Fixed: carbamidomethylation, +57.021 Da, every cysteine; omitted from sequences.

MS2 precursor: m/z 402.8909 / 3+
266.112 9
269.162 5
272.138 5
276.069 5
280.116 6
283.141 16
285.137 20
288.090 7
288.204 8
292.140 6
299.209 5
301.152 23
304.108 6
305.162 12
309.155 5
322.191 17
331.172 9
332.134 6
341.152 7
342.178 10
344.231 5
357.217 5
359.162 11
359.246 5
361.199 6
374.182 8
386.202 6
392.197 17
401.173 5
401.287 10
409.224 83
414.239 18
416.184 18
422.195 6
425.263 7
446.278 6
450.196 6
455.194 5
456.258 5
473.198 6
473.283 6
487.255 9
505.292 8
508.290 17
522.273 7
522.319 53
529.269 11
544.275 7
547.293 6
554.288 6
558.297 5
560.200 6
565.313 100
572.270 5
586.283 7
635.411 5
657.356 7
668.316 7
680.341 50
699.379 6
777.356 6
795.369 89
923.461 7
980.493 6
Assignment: ILGKDDGVSFR
P(correct): 99%
Other contenders: none
Modified residues: none
Chemical formula: C53H87N15O17
Matched intensity: 57%
Bond coverage: 9 of 10
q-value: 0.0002
Precursor neutral mass: 1205.651 Da
Order not fixed by the main ion series: F10-R11
Interpreted peaks:
299.209 → internal-LGK
301.152 → internal-GKD
305.162 → y2-17
322.191 → y2
359.162 → internal-KDD
392.197 → y3-17
409.224 → y3
414.239 → internal-LGKD
416.184 → internal-GKDD
508.290 → y4
547.293 → y10(2+)
565.313 → y5
680.341 → y6
699.379 → b7
777.356 → y7-18
795.369 → y7
923.461 → y8
980.493 → y9

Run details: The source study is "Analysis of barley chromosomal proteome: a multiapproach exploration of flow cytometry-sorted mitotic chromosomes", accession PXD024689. Species of origin: Hordeum vulgare. The study characterises the proteome of barley mitotic metaphase chromosomes purified by flow cytometric sorting, testing several nuclease-assisted protein extraction and peptide fractionation protocols. Enrichment of chromosomal proteins was assessed against the original root-tip homogenate and the chromosome-depleted fraction. Formaldehyde-fixed flow-sorted chromosomes were decrosslinked by heat, DNA digested by nuclease, proteins digested with trypsin in-gel or in-solution, peptides fractionated by SCX or reversed-phase microgradient, then nanoLC-MS/MS on a maXis UHR-Q-TOF, top-5 data-dependent CID. Conditions of this sample: strain: Morex. Digestion enzyme: trypsin. The peptides were measured on maXis.